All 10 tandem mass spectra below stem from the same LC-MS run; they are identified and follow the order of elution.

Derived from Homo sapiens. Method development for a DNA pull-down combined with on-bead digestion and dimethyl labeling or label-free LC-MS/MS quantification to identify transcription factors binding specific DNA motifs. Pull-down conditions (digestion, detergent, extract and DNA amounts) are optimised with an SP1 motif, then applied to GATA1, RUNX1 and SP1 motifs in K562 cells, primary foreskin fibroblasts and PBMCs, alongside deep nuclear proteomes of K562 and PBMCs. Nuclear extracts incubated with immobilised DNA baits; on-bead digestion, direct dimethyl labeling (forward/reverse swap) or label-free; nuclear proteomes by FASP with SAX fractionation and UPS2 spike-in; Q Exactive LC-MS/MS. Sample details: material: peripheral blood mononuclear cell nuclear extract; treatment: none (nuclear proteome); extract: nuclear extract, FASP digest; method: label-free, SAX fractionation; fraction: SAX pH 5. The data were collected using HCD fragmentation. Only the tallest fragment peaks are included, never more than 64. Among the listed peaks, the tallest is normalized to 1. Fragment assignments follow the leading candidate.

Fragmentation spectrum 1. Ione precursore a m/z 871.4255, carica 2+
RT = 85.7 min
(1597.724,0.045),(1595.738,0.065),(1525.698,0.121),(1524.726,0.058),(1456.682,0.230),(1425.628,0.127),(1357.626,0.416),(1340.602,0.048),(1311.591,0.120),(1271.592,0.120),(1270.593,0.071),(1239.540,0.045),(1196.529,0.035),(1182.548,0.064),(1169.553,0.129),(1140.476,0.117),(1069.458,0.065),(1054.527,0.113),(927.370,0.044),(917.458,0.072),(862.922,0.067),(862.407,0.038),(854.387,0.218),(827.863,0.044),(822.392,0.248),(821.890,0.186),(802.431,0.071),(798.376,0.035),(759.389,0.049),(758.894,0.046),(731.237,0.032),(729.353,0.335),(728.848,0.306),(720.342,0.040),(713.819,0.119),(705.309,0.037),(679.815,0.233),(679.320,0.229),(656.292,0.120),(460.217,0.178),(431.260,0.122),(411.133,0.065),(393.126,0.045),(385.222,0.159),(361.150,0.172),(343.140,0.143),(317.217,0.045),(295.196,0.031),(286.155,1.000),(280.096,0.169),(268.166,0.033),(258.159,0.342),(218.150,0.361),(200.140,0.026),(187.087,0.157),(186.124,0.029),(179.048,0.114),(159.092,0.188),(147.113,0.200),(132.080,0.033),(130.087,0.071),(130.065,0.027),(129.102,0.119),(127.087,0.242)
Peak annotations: y1+ +K (147.113), y2+ +A (218.150), y3+ +V (317.217), y4+ +N (431.260), y7+ +EIE (802.431), y8+ +D (917.458), y9+ +H (1054.527), y10+ +D (1169.553), y11+ +T (1270.593), y12+ +S (1357.626), y12++ (679.320), y13+ +V (1456.682), y13++ (728.848), y14++ +W (821.890), b2+ +VW (286.155), b3+ +V (385.222), b9+ (1069.458), b10+ +I (1182.548), b11+ +E (1311.591), b11++ (656.292), b12+ +N (1425.628), b14+ +VA (1595.738), b14++ (798.376), y1-H2O+ (129.102), y1-NH3+ (130.087), y2-H2O+ (200.140), y12-NH3+ (1340.602), y13-NH3++ (720.342), a2+ (258.159), prec-H2O++ (862.407), prec-NH3++ (862.922), imm. W (159.092), y12++ isotope (679.815), y13++ isotope (729.353), y14++ isotope (822.392)
Proposed sequence: VWVSTDHDEIENVAK
Posterior probability: 0.99
Modifications: none; Theoretical neutral mass: 1740.8319 Da; Share of listed intensity explained: 70%; Species: Homo sapiens; Stretches of unproven order: none

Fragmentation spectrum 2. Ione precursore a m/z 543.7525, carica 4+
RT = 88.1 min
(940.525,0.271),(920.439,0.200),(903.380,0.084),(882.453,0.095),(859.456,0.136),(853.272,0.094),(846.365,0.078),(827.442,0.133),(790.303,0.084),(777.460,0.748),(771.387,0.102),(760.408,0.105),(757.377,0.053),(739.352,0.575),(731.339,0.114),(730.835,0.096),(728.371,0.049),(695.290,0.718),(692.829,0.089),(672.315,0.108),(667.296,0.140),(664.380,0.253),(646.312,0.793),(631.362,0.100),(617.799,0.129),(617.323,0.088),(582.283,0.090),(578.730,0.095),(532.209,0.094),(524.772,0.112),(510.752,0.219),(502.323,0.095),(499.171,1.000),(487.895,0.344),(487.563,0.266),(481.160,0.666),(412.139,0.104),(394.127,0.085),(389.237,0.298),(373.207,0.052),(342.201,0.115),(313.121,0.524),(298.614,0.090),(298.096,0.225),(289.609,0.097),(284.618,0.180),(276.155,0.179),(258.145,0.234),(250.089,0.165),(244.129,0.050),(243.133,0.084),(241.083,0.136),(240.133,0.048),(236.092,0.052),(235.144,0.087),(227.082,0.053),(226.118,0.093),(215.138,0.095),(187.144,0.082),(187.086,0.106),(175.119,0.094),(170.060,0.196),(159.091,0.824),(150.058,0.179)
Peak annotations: y2+ +EK (276.155), y3+ +L (389.237), y4+ +L (502.323), y5+ +E (631.362), y6+ +E (760.408), y7+ +C(+57.02) (920.439), y8++ +K (524.772), y9++ +D (582.283), y10++ +A (617.799), y11++ +G (646.312), y12++ +W (739.352), b2+ +HC(+57.02) (298.096), b3+ +N (412.139), b4+ +S (499.171), b4++ (250.089), b5++ +P (298.614), b6+ +V (695.290), y2-H2O+ (258.145), y12-NH3++ (730.835), b3-H2O+ (394.127), b4-H2O+ (481.160), b4-H2O++ (241.083), b5-H2O++ (289.609), a6+ (667.296), int. EL-CO (215.138), int. EL (243.133), int. DK (244.129), int. C(+57.02)EEL (532.209), imm. W (159.091), y12-NH3++ isotope (731.339)
Proposed sequence: HC(+57.02)NSPVWGADKC(+57.02)EELLEK
Posterior probability: 0.99
Modifications: carbamidomethylation on C2 and carbamidomethylation on C12; Theoretical neutral mass: 2170.9776 Da; Share of listed intensity explained: 59%; Species: Homo sapiens; Stretches of unproven order: H1-C2, E17-K18

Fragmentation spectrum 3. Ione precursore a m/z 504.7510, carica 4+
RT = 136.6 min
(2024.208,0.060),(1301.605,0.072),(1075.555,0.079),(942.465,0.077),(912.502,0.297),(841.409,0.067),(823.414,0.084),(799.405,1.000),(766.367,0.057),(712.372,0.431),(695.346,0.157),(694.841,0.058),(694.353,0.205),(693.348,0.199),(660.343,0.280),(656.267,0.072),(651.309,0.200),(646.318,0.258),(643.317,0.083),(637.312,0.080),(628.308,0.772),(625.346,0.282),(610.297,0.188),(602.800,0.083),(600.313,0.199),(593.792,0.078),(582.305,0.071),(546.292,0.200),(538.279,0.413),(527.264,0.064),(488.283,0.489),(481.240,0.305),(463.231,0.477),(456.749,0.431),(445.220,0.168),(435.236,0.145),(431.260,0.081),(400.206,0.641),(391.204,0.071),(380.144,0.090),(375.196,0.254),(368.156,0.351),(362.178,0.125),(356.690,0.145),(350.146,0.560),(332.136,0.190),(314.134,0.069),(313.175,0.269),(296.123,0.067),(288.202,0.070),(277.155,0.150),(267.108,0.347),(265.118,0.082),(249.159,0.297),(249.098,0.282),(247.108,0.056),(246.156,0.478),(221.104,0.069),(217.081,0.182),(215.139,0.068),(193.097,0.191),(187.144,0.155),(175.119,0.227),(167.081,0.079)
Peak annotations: y1+ +R (175.119), y2+ +A (246.156), y3+ +E (375.196), y4+ +L (488.283), y5+ +H (625.346), y5++ (313.175), y6+ +S (712.372), y6++ (356.690), y7+ +S (799.405), y7++ (400.206), y8++ +L (456.749), y9+ +Y (1075.555), y9++ (538.279), y10++ +E (602.800), y11++ +S (646.318), y12++ +P (694.841), b2+ +EH (267.108), b3+ +T (368.156), b4+ +I (481.240), b5+ +F (628.308), y6-NH3+ (695.346), y7-H2O++ (391.204), y10-H2O++ (593.792), y11-H2O++ (637.312), b2-H2O+ (249.098), b3-H2O+ (350.146), b4-H2O+ (463.231), b5-H2O+ (610.297), a5+ (600.313), int. TI-CO (187.144), int. TI (215.139), int. SE (217.081), int. YL-CO (249.159), int. YL (277.155), int. PSE-H2O (296.123), int. PSE (314.134), int. SEY (380.144)
Proposed sequence: EHTIFPSEYLSSHLEAR
Posterior probability: 0.99
Modifications: none; Theoretical neutral mass: 2014.9749 Da; Share of listed intensity explained: 76%; Species: Homo sapiens; Stretches of unproven order: E1-H2

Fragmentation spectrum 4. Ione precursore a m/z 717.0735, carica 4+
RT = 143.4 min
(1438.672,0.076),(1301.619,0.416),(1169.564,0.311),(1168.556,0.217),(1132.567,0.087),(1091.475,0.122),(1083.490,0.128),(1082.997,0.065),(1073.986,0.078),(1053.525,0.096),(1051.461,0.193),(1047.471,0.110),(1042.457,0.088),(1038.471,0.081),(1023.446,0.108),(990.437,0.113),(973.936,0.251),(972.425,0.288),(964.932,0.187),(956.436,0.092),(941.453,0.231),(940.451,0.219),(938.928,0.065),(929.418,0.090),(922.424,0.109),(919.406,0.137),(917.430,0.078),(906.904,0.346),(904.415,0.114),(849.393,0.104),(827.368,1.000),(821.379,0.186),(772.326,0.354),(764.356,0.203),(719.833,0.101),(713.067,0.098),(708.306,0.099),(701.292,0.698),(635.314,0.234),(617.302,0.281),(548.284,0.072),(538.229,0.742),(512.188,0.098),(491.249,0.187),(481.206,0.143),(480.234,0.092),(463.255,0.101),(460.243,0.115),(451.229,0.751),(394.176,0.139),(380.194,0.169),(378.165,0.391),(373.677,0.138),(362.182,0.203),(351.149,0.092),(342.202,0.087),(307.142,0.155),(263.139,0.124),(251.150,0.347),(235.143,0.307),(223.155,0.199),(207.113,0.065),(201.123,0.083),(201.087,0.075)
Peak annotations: y2+ +C(+57.02)K (307.142), y3+ +S (394.176), y4+ +S (481.206), y5+ +G (538.229), y6+ +Y (701.292), y6++ (351.149), y7+ +A (772.326), y8+ +F (919.406), y9+ +A (990.437), y10+ +T (1091.475), y12+ +PL (1301.619), y13+ +H (1438.672), y13+++ (480.234), y15++ +C(+57.02)V (849.393), y16++ +D (906.904), y17++ +M (972.425), y19++ +GT (1051.461), b2+ +HL (251.150), b3+ +E (380.194), b4+ +A (451.229), b5+ +P (548.284), b6+ +S (635.314), b7+ +E (764.356), b8+ +G (821.379), b9+ +T (922.424), b18++ (973.936), b19++ +F (1047.471), b20++ +A (1082.997), y19-H2O++ (1042.457), b3-H2O+ (362.182), b6-H2O+ (617.302), b7-H2O++ (373.677), b9-H2O+ (904.415), b17-H2O++ (929.418), b18-H2O++ (964.932), b19-H2O++ (1038.471), b20-H2O++ (1073.986), a2+ (223.155), int. EA (201.087), int. DC(+57.02)VH (512.188), b20++ isotope (1083.490)
Proposed sequence: HLEAPSEGTMDC(+57.02)VHPLTAFAYGSSC(+57.02)K
Posterior probability: 0.99
Modifications: carbamidomethylation on C12 and carbamidomethylation on C25; Theoretical neutral mass: 2864.2568 Da; Share of listed intensity explained: 67%; Species: Homo sapiens; Stretches of unproven order: H1-L2, C12-V13, P15-L16, C25-K26
Further peaks fit a co-eluting peptide: YVDILPYDYNR, charge 2, m/z 715.85; its peaks: b2+ (263.139), b3+ (378.165), b4+ (491.249), y6+ (827.368), y7+ (940.451), y9+ (1168.556)

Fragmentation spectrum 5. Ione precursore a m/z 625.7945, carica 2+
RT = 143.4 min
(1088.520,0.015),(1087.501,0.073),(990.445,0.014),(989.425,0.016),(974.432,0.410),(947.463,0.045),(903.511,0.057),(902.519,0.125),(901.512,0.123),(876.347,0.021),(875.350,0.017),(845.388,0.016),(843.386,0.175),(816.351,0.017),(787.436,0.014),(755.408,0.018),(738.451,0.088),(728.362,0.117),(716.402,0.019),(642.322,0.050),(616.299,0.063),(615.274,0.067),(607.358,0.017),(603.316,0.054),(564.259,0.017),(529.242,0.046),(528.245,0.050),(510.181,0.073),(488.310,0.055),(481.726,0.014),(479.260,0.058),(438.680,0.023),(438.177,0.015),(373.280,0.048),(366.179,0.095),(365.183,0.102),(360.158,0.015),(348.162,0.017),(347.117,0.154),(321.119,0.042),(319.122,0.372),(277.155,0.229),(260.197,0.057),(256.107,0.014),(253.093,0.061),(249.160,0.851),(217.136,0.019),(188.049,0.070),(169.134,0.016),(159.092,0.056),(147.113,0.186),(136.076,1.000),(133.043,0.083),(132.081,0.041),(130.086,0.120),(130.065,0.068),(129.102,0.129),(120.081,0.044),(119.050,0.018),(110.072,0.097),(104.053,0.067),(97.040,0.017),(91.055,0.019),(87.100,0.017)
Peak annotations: y1+ +K (147.113), y3+ +SM (365.183), y4+ +Y (528.245), y5+ +S (615.274), y6+ +L (728.362), y7+ +D (843.386), y8+ +M (974.432), y9+ +L (1087.501), b2+ +YL (277.155), y1-H2O+ (129.102), y1-NH3+ (130.086), y3-NH3+ (348.162), a2+ (249.160), int. LMD (360.158), imm. M (104.053), imm. Y (136.076)
Proposed sequence: YLMDLSYSMK
Posterior probability: 0.99
Modifications: none; Theoretical neutral mass: 1249.5723 Da; Share of listed intensity explained: 59%; Stretches of unproven order: S8-M9
Further peaks fit a co-eluting peptide: C(+57.02)WYIHDLLK, charge 2, m/z 624.32; its peaks: y2+ (260.197), b2+ (347.117), y3+ (373.280), b3+ (510.181), y6+ (738.451), b6+ (875.350), y7+ (901.512)

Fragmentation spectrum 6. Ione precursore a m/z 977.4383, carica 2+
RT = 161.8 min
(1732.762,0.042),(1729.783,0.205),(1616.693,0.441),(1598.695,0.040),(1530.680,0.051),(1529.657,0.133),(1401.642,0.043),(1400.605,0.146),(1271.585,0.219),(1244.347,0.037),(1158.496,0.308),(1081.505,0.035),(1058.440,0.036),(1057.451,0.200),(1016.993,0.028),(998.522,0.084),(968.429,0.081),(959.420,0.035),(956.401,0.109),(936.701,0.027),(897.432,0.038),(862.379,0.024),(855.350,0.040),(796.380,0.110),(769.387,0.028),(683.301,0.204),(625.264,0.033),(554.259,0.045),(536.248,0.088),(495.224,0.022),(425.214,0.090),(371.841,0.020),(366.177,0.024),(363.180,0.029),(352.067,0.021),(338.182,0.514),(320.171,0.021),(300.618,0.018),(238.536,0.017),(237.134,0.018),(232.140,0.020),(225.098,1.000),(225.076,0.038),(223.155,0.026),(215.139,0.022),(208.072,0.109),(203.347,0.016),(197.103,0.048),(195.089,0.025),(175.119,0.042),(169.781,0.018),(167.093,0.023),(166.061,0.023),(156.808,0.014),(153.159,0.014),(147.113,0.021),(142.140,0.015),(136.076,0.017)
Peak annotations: y1+ +R (175.119), y2+ +G (232.140), y3+ +M (363.180), y5+ +MM (625.264), y7+ +TE (855.350), y8+ +T (956.401), y9+ +T (1057.451), y10+ +T (1158.496), y11+ +L (1271.585), y12+ +E (1400.605), y13+ +E (1529.657), y14+ +S (1616.693), y15+ +I (1729.783), b2+ +SH (225.098), b3+ +I (338.182), b4+ +S (425.214), b5+ +E (554.259), b6+ +E (683.301), b7+ +L (796.380), b8+ +T (897.432), y14-H2O+ (1598.695), b3-H2O+ (320.171), b5-H2O+ (536.248), b10-H2O+ (1081.505), a2+ (197.103), prec-H2O++ (968.429), int. LT (215.139)
Proposed sequence: SHISEELTTTTEMMMGR
Posterior probability: 0.99
Modifications: none; Theoretical neutral mass: 1952.8642 Da; Share of listed intensity explained: 82%; Species: Homo sapiens; Stretches of unproven order: S1-H2, T11-E12

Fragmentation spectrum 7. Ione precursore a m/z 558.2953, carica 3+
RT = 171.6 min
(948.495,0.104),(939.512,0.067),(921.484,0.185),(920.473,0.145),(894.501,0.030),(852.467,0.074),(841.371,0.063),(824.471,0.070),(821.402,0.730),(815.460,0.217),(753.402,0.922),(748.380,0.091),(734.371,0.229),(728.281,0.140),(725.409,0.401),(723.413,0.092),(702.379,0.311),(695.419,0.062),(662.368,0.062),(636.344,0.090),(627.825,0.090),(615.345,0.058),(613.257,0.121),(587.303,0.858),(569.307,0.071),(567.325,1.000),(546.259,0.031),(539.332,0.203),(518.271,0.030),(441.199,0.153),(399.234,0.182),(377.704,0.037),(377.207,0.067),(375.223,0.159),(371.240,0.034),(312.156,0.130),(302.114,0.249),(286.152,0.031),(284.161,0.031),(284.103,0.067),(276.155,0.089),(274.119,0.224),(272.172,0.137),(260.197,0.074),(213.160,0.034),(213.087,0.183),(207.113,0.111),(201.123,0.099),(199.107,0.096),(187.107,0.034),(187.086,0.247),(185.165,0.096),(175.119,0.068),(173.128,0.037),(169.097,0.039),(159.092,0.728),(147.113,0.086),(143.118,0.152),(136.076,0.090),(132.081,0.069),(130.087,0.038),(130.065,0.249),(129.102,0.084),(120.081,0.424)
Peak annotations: y1+ +K (147.113), y2+ +E (276.155), y3+ +V (375.223), y5+ +PD (587.303), y6+ +F (734.371), y7+ +S (821.402), y8+ +V (920.473), b2+ +RE (286.152), b3+ +L (399.234), b5+ +PA (567.325), b6+ +W (753.402), b6++ (377.207), b7+ +V (852.467), b8+ +S (939.512), y1-H2O+ (129.102), y1-NH3+ (130.087), b8-H2O+ (921.484), a3+ (371.240), a5+ (539.332), a6+ (725.409), int. PA (169.097), int. VS (187.107), int. PD (213.087), int. PDV (312.156), int. PDVE (441.199), imm. F (120.081), imm. W (159.092)
Proposed sequence: RELPAWVSFPDVEK
Posterior probability: 0.99
Modifications: none; Theoretical neutral mass: 1671.8621 Da; Share of listed intensity explained: 65%; Species: Homo sapiens; Stretches of unproven order: R1-E2, P4-A5, P10-D11

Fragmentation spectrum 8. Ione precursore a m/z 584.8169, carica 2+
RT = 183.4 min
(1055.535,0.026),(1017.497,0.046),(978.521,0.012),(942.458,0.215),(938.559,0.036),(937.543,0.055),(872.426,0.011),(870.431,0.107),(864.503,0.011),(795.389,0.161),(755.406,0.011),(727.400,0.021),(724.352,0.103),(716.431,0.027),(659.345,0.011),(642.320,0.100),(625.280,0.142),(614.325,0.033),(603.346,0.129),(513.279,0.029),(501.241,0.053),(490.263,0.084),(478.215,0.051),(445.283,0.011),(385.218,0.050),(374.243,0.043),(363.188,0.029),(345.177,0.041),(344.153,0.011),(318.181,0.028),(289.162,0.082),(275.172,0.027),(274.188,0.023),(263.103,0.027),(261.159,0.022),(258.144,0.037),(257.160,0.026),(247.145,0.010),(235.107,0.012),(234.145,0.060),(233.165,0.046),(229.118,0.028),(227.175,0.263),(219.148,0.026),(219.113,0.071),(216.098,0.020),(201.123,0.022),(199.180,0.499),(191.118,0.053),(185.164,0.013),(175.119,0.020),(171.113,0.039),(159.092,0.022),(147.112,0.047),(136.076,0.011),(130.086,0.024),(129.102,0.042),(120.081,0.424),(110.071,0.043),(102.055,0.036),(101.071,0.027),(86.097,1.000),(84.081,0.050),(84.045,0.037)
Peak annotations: y1+ +K (147.112), y2+ +S (234.145), y3+ +E (363.188), y4+ +D (478.215), y5+ +F (625.280), y6+ +V (724.352), y7+ +A (795.389), y8+ +F (942.458), y9+ +L (1055.535), b2+ +LL (227.175), b3+ +F (374.243), b4+ +A (445.283), y1-H2O+ (129.102), y1-NH3+ (130.086), y3-H2O+ (345.177), a2+ (199.180), int. AV (171.113), int. FA-CO (191.118), int. FA (219.113), int. VF-CO (219.148), int. LF-CO (233.165), int. FD-CO (235.107), int. VF (247.145), int. LF (261.159), int. FD (263.103), int. FAV (318.181), imm. E-H2O (84.045), imm. K-NH3 (84.081), imm. L/I (86.097), imm. E (102.055), imm. F (120.081)
Proposed sequence: LLFAVFDESK
Posterior probability: 0.99
Modifications: none; Theoretical neutral mass: 1167.6176 Da; Share of listed intensity explained: 75%; Species: Homo sapiens; Stretches of unproven order: none

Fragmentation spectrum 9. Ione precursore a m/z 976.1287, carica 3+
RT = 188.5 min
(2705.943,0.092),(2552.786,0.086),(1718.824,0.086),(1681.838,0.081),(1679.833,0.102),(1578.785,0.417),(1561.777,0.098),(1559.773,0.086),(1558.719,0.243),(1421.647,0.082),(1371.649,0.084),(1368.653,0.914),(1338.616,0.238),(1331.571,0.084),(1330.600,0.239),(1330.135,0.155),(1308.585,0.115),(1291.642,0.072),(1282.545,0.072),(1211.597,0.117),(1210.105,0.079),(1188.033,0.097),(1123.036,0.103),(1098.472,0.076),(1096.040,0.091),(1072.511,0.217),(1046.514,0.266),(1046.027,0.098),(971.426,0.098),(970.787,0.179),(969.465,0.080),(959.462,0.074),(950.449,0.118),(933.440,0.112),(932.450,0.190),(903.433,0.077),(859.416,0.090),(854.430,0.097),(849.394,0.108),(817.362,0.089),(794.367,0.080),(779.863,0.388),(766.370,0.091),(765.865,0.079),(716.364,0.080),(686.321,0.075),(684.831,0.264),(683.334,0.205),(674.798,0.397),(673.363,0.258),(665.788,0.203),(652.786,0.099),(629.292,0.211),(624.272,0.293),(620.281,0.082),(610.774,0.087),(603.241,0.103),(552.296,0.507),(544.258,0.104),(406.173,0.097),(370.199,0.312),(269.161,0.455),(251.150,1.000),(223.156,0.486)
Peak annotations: y2+ +HL (269.161), y4+ +PW (552.296), y5+ +M (683.334), y8+ +NFQ (1072.511), y11+ +PAQ (1368.653), y11++ (684.831), y13+ +PL (1578.785), y14+ +T (1679.833), y22++ (1338.616), b2+ +HL (251.150), b7+ (849.394), b8+ +T (950.449), b9++ +H (544.258), b10++ +C(+57.02) (624.272), b11++ +T (674.798), b13+ +PL (1558.719), b13++ (779.863), b20++ (1188.033), y6-NH3+ (794.367), y13-NH3+ (1561.777), b3-H2O+ (370.199), b11-NH3+ (1331.571), b11-H2O++ (665.788), a2+ (223.156), int. PAQNFQ (686.321)
Proposed sequence: HLHNFEATHC(+57.02)TPLPAQNFQMPWHL
Posterior probability: 0.90
Modifications: carbamidomethylation on C10; Theoretical neutral mass: 2925.3592 Da; Share of listed intensity explained: 63%; Species: Homo sapiens; Stretches of unproven order: H1-L2, H3-A7, P12-L13, P14-Q16, N17-Q19, P21-W22, H23-L24

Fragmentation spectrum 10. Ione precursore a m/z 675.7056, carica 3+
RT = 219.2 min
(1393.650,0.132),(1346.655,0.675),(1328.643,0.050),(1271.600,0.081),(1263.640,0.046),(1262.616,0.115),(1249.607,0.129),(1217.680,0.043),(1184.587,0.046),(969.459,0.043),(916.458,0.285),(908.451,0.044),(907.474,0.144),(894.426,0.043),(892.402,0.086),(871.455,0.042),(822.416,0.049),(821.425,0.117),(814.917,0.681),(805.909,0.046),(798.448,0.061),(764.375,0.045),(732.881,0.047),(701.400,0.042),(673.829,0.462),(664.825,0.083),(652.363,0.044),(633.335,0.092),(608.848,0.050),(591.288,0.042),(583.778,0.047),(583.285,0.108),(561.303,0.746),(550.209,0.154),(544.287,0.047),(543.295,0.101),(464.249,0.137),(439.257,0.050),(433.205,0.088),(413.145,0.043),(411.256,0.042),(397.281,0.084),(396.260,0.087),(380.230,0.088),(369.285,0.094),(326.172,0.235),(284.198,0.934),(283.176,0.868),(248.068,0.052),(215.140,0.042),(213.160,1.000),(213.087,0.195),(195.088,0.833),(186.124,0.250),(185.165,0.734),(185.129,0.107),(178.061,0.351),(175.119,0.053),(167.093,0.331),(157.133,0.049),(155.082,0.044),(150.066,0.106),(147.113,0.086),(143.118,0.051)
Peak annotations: y3+ +SC(+57.02)F (413.145), y4+ +H (550.209), y7+ +TQL (892.402), y10+ +PFL (1249.607), y11+ +P (1346.655), y11++ (673.829), y14++ +PGK (814.917), y15++ +L (871.455), b2+ +VL (213.160), b3+ +A (284.198), b4+ +L (397.281), y11-H2O+ (1328.643), y11-H2O++ (664.825), y14-H2O++ (805.909), a2+ (185.165), a4+ (369.285), int. PG (155.082), int. LA-CO (157.133), int. LA (185.129), int. GK (186.124), int. LT (215.140), int. SC(+57.02) (248.068), int. PGK (283.176), int. PGKP (380.230), int. LPGK (396.260)
Proposed sequence: VLALPGKPPFLTQLHSC(+57.02)F
Posterior probability: 0.90
Modifications: carbamidomethylation on C17; Theoretical neutral mass: 2024.0917 Da; Share of listed intensity explained: 57%; Species: Homo sapiens; Stretches of unproven order: V1-L2, P5-K7, P9-L11, T12-L14, S16-F18